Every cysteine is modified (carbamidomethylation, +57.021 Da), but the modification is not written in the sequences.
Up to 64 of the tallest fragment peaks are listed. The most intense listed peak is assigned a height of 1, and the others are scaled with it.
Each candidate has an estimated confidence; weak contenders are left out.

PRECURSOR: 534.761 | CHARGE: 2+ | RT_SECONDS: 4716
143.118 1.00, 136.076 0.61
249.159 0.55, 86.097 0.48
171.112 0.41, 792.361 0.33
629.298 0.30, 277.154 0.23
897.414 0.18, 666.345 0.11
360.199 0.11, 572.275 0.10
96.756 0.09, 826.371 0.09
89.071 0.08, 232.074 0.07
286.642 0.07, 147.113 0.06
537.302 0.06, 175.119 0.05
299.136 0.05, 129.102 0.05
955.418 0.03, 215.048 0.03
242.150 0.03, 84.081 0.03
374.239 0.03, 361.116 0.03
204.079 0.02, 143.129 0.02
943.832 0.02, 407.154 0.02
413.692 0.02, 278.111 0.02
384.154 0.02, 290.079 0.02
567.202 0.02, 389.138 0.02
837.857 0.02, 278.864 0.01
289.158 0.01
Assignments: 136.08 (immonium Y), 249.16 (a2), 86.10 (immonium L/I), 792.36 (y7), 629.30 (y6), 277.15 (b2), 360.20 (y3), 572.28 (y5), 286.64 (y5^2+), 175.12 (y1), 955.42 (y8), 384.15 (internal YYG), 289.16 (y2)
Likeliest peptide: IYYGPDANR
Conf.: very high, 99%
Modified residues: none | Molecular formula: C48H69N13O15 | Calculated mass: 1067.5036 Da | Matched intensity: 53% | Bond coverage: 7 of 8 | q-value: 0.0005 | From protein: FAD dependent oxidoreductase domain-containing protein (TRIADDRAFT_64116, B3S2T6) | Observed mass: 1067.507 Da

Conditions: Source species: Trichoplax sp. H2. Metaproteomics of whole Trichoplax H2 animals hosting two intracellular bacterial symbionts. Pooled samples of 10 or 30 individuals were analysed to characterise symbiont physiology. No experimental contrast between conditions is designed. Conditions of this sample: material: whole animals. The peptides come from proteins digested with trypsin. Setup: Q Exactive, HCD.